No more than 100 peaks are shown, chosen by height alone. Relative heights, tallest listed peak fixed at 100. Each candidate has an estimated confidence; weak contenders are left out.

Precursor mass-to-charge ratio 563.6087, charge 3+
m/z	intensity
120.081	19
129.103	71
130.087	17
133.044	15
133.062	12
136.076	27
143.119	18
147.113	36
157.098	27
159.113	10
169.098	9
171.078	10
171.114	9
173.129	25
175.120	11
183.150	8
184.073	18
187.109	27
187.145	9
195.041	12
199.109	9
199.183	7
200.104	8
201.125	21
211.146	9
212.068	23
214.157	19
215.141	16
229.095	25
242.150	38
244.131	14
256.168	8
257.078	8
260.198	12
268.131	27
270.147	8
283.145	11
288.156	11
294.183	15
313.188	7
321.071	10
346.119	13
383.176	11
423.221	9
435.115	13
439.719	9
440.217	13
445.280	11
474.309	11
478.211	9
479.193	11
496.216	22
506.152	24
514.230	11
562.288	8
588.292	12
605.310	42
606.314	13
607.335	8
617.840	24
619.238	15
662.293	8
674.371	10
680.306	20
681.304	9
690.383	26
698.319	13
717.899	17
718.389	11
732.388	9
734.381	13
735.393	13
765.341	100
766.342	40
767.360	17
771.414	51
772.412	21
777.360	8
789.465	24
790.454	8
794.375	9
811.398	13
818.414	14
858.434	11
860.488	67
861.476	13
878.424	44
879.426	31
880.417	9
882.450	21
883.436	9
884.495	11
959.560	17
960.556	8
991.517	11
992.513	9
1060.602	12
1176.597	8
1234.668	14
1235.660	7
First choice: NNPTSPSLLC[Carbamidomethyl]C[Carbamidomethyl]NALK
Chance of being right: 99%
PTMs: carbamidomethylation on C10 and carbamidomethylation on C11; Molecular formula: C69H117N21O24S2; Calculated mass: 1687.8022 Da; Bond coverage: 9 of 14; Precursor neutral mass: 1687.804 Da
Matched peaks: y1 = 147.113, y2 = 260.198, y4 = 445.280, y5 = 605.310, y6 = 765.341, y6(2+) = 383.176, y7 = 878.424, y7(2+) = 439.719, y8 = 991.517, b2 = 229.095, b5 = 514.230, b7 = 698.319, b8 = 811.398, y1-18 = 129.103, y1-17 = 130.087, b2-17 = 212.068, b5-18 = 496.216, b7-18 = 680.306, b8-17 = 794.375, internal C[Carbamidomethyl]NA = 346.119, internal C[Carbamidomethyl]C[Carbamidomethyl]N = 435.115, internal C[Carbamidomethyl]C[Carbamidomethyl]NA = 506.152, C(cam) immonium = 133.044, y5 isotope = 606.314, b7-18 isotope = 681.304, y6 isotope = 766.342, y7 isotope = 879.426, y8 isotope = 992.513
Probably mixed in: GVVSLSSTVAVTDAQKK (3+, m/z 563.98): b2 = 157.098, b3 = 256.168, y4 = 474.309, y6 = 690.383, y8 = 860.488, y9 = 959.560, y10 = 1060.602, y12 = 1234.668

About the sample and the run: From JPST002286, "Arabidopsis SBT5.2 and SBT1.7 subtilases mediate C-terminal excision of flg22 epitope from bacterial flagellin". Sample conditions: organism: Arabidopsis thaliana; strain: Columbia; material: submerged culture medium; genotype: wild type; medium: B5 liquid medium with 1% sucrose; extract: Lys-C/trypsin digest. Cleaved with trypsin. Recorded with HCD fragmentation (instrument: Q Exactive).